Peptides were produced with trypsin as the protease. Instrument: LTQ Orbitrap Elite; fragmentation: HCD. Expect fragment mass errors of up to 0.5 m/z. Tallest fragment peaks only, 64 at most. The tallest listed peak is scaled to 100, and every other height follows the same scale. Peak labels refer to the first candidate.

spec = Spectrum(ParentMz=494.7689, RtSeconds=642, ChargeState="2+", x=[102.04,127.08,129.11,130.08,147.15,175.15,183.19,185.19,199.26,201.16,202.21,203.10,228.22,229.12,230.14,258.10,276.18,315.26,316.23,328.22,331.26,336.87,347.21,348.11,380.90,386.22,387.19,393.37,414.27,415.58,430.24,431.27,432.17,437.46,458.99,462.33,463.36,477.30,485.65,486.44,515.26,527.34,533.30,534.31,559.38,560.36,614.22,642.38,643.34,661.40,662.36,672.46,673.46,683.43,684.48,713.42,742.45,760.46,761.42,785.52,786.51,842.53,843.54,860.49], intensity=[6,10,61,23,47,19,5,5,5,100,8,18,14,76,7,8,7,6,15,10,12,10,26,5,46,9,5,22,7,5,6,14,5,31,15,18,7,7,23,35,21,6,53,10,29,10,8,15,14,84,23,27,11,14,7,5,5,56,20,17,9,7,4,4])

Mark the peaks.
147.15 -> y1 +K; 276.18 -> y2 +E; 347.21 -> y3 +A; 462.33 -> y4 +D; 533.30 -> y5 +A; 661.40 -> y6 +K; 331.26 -> y6++; 760.46 -> y7 +V; 380.90 -> y7++; 437.46 -> y8++ +L; 229.12 -> b2 +DL; 328.22 -> b3 +V; 527.34 -> b5 +KA; 642.38 -> b6 +D; 713.42 -> b7 +A; 842.53 -> b8 +E; 129.11 -> y1-H2O; 515.26 -> y5-H2O; 742.45 -> y7-H2O; 201.16 -> a2; 485.65 -> precursor-H2O++; 463.36 -> y4 iso1; 534.31 -> y5 iso1; 662.36 -> y6 iso1; 761.42 -> y7 iso1; 843.54 -> b8 iso1

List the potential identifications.
#1 DLVKADAEK	very high

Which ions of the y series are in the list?
y1, y2, y3, y4, y5, y6, y7 and y8.

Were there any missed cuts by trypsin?
Cleavage did not occur after K4; the total is 1.

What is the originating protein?
SLH domain-containing protein (Ccel_3398, B8I1Q1, Ruminiclostridium cellulolyticum), residues 248 to 256.

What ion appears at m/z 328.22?
The identity of the m/z 328.22 peak is b3: the first 3 residues (DLV), charge 1+.